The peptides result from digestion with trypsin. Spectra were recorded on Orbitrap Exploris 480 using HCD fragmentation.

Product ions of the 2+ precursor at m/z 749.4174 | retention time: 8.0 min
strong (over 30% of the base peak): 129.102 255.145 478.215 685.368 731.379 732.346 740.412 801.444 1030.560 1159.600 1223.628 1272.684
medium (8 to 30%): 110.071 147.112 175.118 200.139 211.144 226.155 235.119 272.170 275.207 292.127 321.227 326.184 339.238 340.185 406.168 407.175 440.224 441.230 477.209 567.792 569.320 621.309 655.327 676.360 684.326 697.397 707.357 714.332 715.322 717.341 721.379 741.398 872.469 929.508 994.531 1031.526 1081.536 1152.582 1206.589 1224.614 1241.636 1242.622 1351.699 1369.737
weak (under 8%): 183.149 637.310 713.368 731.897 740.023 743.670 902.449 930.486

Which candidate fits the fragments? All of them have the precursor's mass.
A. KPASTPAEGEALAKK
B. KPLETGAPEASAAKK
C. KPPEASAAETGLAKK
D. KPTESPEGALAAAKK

Choice B (KPLETGAPEASAAKK).

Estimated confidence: 99%
Fragment assignments: 129.10: y1-18, 147.11: y1, 183.15: int PL-28, 200.14: int AK, 211.14: int PL, 226.16: b2, 275.21: y2, 321.23: b3-18, 339.24: b3, 340.19: int PLE, 441.23: int PLET, 567.79: b12-18^2, 569.32: b5, 676.36: b14^2, 685.37: y14^2, 697.40: b7, 740.41: p-18^2, 801.44: y8, 872.47: y9, 929.51: y10, 994.53: b10, 1030.56: y11, 1081.54: b11, 1152.58: b12, 1159.60: y12, 1206.59: b13-17, 1223.63: b13, 1272.68: y13, 1351.70: b14, 1369.74: y14